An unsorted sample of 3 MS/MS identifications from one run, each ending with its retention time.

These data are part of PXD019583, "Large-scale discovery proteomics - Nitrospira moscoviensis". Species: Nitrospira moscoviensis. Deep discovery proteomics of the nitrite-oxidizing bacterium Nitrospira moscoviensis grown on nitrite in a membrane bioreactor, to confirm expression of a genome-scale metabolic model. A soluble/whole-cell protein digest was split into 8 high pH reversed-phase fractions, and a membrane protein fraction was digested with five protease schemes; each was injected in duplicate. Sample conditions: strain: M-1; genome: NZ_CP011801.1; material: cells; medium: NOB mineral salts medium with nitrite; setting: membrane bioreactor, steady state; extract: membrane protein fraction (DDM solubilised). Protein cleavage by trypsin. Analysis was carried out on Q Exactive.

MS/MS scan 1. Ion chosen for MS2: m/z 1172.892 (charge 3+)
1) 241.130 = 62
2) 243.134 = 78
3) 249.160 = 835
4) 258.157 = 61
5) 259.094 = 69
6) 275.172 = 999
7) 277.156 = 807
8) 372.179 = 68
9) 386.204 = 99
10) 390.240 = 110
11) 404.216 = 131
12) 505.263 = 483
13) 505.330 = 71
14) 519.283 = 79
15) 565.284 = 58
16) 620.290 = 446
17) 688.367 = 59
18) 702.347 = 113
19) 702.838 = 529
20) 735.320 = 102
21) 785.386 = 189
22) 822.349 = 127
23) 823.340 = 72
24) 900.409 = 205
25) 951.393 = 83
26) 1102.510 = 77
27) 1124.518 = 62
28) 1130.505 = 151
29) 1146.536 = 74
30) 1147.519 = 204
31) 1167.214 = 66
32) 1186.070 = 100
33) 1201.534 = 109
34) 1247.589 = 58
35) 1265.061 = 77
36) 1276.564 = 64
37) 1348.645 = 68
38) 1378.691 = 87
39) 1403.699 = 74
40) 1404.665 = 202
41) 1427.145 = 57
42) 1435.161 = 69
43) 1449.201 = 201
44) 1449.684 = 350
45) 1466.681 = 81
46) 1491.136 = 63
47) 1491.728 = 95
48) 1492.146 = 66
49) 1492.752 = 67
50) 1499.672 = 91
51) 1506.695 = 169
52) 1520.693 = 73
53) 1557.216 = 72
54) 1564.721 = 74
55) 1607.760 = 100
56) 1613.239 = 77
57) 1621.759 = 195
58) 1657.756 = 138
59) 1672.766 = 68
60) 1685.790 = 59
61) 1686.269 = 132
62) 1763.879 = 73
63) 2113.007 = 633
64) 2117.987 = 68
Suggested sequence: YLIEEGGIDRTMISAGGYADTRPVESN(deam)DTEAGK (near certain)
Labelled peaks: 243.13 internal-IE | 249.16 a2 | 258.16 internal-RT | 259.09 internal-EE | 275.17 y3 | 277.16 b2 | 372.18 internal-IEE | 386.20 y4-H2O | 390.24 b3 | 404.22 y4 | 505.26 y5 | 519.28 b4 | 565.28 b10-NH3++ | 620.29 y6 | 702.84 y13++ | 735.32 y7 | 822.35 y8 | 951.39 y9 | 1130.51 y11-NH3 | 1147.52 y11 | 1167.21 precursor-NH3+++ | 1378.69 b12 | 1404.67 y13 | 1435.16 y28++ | 1449.20 b27++ | 1499.67 y29++ | 1506.70 b28++ | 1557.22 b29++ | 1613.24 b30-NH3++ | 1621.76 b30++ | 1685.79 b32++ | 1763.88 b17 | 2113.01 b20
Elution time: 29.1 minutes

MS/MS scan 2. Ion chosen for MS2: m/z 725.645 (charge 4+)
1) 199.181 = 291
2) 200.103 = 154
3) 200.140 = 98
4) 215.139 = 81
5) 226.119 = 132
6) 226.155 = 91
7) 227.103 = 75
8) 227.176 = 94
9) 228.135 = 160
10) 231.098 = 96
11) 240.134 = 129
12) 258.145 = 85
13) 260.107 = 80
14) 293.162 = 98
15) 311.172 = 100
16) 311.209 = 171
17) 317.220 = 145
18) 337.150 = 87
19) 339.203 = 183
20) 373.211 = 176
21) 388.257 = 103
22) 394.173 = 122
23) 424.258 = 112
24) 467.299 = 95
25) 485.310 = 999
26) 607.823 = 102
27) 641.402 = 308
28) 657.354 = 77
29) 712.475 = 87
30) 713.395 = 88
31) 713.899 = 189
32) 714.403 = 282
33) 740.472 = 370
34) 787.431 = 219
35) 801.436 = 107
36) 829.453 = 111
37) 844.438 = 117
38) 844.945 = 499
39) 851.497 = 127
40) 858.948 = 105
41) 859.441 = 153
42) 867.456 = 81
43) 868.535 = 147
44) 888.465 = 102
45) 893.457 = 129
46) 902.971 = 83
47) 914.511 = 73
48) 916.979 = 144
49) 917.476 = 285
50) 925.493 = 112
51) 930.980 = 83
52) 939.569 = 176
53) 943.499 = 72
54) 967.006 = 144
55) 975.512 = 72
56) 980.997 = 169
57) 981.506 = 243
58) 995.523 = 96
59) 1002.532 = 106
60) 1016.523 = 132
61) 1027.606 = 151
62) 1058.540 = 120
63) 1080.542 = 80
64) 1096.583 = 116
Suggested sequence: DRLTINMVDRVLFDSGQAQVK(fo)PAGLK (very likely)
Labelled peaks: 200.10 internal-QA | 200.14 internal-IN-CO | 215.14 internal-LT | 226.12 internal-PAG | 228.14 internal-IN | 317.22 y3 | 339.20 internal-PAGL | 388.26 y4 | 424.26 internal-VK(fo)PA | 485.31 y5 | 607.82 b10++ | 641.40 y6 | 657.35 b11++ | 713.40 b6 | 713.90 b12++ | 714.40 b12++ isotope | 740.47 y7 | 787.43 b13++ | 844.44 b7 | 844.95 b14++ | 851.50 y8-NH3 | 868.54 y8 | 888.47 b15++ | 916.98 b16++ | 917.48 b16++ isotope | 925.49 b8-H2O | 939.57 y9 | 943.50 b8 | 981.00 b17++ | 981.51 b17++ isotope | 1016.52 b18++ | 1058.54 b9 | 1080.54 b19++
Elution time: 35.2 minutes

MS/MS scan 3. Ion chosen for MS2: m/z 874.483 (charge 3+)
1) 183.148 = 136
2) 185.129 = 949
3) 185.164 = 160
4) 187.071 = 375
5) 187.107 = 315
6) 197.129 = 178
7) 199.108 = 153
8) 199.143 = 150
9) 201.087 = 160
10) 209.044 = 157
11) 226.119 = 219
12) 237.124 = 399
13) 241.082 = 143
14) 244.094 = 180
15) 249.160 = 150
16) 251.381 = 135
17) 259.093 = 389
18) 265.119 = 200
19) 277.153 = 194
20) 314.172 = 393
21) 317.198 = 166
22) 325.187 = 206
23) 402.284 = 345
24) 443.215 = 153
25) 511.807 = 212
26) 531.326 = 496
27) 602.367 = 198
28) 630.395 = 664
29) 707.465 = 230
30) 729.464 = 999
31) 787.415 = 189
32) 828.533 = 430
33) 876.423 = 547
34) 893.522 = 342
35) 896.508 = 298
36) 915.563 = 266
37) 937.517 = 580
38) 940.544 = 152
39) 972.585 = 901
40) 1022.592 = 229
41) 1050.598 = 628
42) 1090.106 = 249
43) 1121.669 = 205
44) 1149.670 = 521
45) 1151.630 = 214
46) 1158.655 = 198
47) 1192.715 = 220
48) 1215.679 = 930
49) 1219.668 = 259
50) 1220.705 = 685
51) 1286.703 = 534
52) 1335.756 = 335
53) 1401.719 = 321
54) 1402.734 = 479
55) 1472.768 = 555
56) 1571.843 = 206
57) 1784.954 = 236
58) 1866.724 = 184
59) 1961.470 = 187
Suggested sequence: ALEEPIRQIVAN(deam)AGGEGSVVVEKVR (very likely)
Labelled peaks: 185.13 b2 | 187.07 internal-AN(deam) | 187.11 internal-SV | 199.14 internal-VV | 241.08 internal-EE-H2O | 244.09 internal-N(deam)AG | 259.09 internal-EE | 314.17 b3 | 402.28 y3 | 443.22 b4 | 531.33 y4 | 630.40 y5 | 729.46 y6 | 828.53 y7 | 915.56 y8 | 937.52 b8 | 972.59 y9 | 1050.60 b9 | 1121.67 a10 | 1149.67 b10 | 1158.66 y11 | 1192.72 a11 | 1215.68 y12 | 1220.71 b11 | 1286.70 y13 | 1472.77 y15 | 1571.84 y16
Elution time: 26.4 minutes